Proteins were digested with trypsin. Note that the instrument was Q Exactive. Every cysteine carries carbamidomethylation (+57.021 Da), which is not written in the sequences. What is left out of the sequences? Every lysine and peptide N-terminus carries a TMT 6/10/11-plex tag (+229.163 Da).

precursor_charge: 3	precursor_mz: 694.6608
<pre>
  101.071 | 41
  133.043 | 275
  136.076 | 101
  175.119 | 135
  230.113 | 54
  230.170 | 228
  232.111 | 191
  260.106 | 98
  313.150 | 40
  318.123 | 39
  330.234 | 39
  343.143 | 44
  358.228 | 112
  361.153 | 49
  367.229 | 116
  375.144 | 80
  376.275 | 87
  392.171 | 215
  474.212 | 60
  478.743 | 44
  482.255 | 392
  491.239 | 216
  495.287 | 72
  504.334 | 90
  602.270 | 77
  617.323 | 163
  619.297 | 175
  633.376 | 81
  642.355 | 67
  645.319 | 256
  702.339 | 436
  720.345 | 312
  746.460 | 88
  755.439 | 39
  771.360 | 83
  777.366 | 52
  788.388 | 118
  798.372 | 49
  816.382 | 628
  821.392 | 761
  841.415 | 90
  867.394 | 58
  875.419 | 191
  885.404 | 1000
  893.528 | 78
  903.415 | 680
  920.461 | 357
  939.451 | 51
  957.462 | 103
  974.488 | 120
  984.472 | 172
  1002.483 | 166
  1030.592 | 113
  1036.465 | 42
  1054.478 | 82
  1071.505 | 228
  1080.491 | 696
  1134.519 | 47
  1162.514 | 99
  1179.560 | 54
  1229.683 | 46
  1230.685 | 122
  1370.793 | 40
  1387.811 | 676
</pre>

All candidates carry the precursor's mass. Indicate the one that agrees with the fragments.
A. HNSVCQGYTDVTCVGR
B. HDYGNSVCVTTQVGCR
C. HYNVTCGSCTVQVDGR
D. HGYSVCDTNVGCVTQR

B = HDYGNSVCVTTQVGCR.

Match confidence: near certain
Labelled peaks:
ion	m/z
imm(Q)	101.07
imm(C(cam))	133.04
imm(Y)	136.08
y1	175.12
int TQ	230.11
whole tag	230.17
int VC-CO	232.11
int VC	260.11
y2-NH3	318.12
int CVT-H2O	343.14
int CVT	361.15
b1	367.23
y3-NH3	375.14
y3	392.17
y4-NH3	474.21
b2	482.26
y4	491.24
y5-NH3	602.27
a3	617.32
y5	619.30
b3	645.32
b4	702.34
y6	720.35
a5	788.39
b5-H2O	798.37
b5	816.38
y7	821.39
a6	875.42
b6-H2O	885.40
b6	903.42
y8	920.46
a7	974.49
b7-H2O	984.47
b7	1002.48
y9	1080.49
a8	1134.52
b8	1162.51
y10	1179.56